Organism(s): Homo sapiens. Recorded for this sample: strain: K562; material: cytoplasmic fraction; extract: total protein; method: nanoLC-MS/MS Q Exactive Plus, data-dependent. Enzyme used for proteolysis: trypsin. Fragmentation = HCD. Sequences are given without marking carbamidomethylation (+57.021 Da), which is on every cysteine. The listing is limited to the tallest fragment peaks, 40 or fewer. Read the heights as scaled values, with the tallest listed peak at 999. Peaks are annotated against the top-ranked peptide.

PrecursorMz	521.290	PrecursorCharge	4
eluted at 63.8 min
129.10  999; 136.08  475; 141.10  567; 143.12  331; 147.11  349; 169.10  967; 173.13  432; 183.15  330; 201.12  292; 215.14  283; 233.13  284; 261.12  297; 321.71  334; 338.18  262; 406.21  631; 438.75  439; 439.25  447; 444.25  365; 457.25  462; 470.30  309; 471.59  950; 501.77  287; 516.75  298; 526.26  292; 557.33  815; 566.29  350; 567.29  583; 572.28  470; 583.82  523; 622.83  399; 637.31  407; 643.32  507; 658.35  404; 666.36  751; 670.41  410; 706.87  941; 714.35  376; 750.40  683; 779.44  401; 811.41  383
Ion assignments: y1 +K 147.11, y7++ 444.25, y8++ +N[Deamidated] 501.77, y9++ +E 566.29, y10++ +L 622.83, y11++ +A 658.35, y12++ +P 706.87, y12+++ 471.59, b2 +TV 201.12, b5 +KEV 557.33, b6 +L 670.41, y1-H2O 129.10, a2 173.13, internal EVLP 439.25, internal KEVL 470.30
Hits:
* TVKEVLPALEN[Deamidated]NKEQIQK (60%)
* TVKEVLPALENNKEQIQ[Deamidated]K (15%)
* TVKEVLPALENN[Deamidated]KEQIQK (10%)
* TVKEVLPALENNKEQ[Deamidated]IQK (10%)
Another precursor seems to contribute: SLHPAMLPAADGAGPR, 3+, precursor 520.94. Ions: b3 338.18, y5 457.25, y6 572.28, b6 637.31, y7 643.32, y8 714.35, b7 750.40, y9 811.41